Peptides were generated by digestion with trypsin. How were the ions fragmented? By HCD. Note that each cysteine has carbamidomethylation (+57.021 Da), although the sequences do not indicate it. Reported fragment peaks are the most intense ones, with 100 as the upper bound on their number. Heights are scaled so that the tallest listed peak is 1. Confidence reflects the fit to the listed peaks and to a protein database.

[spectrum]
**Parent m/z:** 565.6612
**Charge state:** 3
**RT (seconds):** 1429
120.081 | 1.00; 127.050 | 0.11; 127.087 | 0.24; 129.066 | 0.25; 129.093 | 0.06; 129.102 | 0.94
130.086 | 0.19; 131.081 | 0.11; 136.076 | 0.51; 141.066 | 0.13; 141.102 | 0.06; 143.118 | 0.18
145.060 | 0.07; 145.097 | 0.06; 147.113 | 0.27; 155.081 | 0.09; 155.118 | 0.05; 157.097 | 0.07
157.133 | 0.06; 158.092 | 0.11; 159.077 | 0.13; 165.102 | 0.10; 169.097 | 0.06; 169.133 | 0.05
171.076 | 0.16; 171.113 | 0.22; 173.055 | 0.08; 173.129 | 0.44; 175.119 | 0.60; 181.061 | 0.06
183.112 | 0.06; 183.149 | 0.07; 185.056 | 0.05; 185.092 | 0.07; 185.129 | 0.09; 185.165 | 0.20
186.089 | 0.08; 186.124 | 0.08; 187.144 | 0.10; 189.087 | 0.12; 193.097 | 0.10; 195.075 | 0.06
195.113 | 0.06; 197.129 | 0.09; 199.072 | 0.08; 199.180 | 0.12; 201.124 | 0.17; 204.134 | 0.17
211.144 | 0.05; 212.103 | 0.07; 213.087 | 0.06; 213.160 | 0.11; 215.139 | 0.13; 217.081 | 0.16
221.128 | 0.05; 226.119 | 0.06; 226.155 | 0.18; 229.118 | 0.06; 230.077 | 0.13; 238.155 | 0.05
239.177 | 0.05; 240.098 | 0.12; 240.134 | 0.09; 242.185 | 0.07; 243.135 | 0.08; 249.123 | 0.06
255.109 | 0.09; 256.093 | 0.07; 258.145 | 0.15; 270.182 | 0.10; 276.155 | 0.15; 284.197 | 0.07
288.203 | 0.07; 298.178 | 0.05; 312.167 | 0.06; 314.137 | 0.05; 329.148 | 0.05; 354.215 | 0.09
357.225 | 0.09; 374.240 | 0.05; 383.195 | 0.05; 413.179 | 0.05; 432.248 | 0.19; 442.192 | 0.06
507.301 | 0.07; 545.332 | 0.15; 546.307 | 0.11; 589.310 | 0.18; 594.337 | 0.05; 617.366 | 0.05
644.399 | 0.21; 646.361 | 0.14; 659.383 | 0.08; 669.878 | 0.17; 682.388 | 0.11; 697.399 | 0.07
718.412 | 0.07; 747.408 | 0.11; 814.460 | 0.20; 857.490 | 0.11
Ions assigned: [(158.092, "y1-NH3"), (173.129, "a2"), (175.119, "y1"), (183.112, "b2-H2O"), (201.124, "b2"), (357.225, "b3"), (507.301, "y9++"), (546.307, "y5"), (659.383, "y6"), (669.878, "y12++"), (682.388, "b6"), (857.490, "y8")]
Assignment: SIRPLDRPTINASVR (98%)
PTMs: none; Cleavages seen: 7 of 14; Order not shown by the fragments: S1-I2, P4-D6, P8-T9, N11-V14